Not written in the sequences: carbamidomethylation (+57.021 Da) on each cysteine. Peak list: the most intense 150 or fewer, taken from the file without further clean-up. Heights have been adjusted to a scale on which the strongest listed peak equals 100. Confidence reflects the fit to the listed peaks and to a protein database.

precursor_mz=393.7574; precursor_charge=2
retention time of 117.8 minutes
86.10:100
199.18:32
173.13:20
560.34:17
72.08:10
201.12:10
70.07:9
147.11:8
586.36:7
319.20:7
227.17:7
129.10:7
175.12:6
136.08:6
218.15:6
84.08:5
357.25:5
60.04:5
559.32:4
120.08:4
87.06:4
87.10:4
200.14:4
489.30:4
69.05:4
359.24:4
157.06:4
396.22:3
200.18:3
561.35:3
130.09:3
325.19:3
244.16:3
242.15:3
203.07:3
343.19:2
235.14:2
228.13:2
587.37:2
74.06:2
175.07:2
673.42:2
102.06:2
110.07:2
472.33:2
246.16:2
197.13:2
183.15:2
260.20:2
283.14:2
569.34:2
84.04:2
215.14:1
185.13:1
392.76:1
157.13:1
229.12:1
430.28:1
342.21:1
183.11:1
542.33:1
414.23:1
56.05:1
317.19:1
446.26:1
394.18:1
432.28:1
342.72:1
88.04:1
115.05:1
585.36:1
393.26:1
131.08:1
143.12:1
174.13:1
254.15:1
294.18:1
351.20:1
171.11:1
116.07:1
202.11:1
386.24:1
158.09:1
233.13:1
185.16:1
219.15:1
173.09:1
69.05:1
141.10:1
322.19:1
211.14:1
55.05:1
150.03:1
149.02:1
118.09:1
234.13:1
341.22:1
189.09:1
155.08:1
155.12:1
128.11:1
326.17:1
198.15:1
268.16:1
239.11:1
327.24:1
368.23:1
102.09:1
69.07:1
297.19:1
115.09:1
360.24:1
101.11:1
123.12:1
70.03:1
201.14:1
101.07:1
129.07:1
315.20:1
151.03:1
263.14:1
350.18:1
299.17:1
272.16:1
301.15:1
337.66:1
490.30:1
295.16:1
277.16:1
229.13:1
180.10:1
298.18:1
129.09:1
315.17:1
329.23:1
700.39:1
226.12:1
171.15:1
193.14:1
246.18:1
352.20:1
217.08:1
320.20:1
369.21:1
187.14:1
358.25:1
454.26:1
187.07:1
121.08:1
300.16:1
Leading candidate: LLAGLTAK
Assignment confidence: confident, 99%
Other candidates: n/a
Modifications: none
Molecular formula: C36H67N9O10
Share of listed intensity explained: 55%
Bonds covered: 7 of 7
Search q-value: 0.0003
Source protein: Titin isoform X1 (ttn.2, A0AC58GHF7)
Protein positions: 12334-12341
Organism: Danio rerio
Measured neutral mass: 785.500 Da
Ion assignments:
imm. L/I	86.10
a2	199.18
y6	560.34
y2-NH3	201.12
y1	147.11
y3	319.20
b2	227.17
y1-H2O	129.10
y2	218.15
imm. K-NH3	84.08
imm. L/I 13C	87.10
y2-H2O	200.14
y5	489.30
a2 13C	200.18
y1-NH3	130.09
internal-LAG	242.15
imm. T	74.06
y7	673.42
internal-LT-H2O	197.13
internal-LT	215.14
internal-LA	185.13
internal-LA-CO	157.13
y6-H2O	542.33
y4	432.28
internal-GL-CO	143.12
internal-GL	171.11
y2 13C	219.15
internal-TA	173.09
internal-TA-H2O	155.08
imm. K	101.11
y2-H2O 13C	201.14
internal-AG-CO	101.07
internal-AG	129.07
y6-NH3(2+)	272.16
y5 13C	490.30
y3 13C	320.20
internal-LT-CO	187.14

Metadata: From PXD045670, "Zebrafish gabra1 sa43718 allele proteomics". The sample was sourced from Danio rerio. Digest: trypsin. Instrument for these spectra: Q Exactive.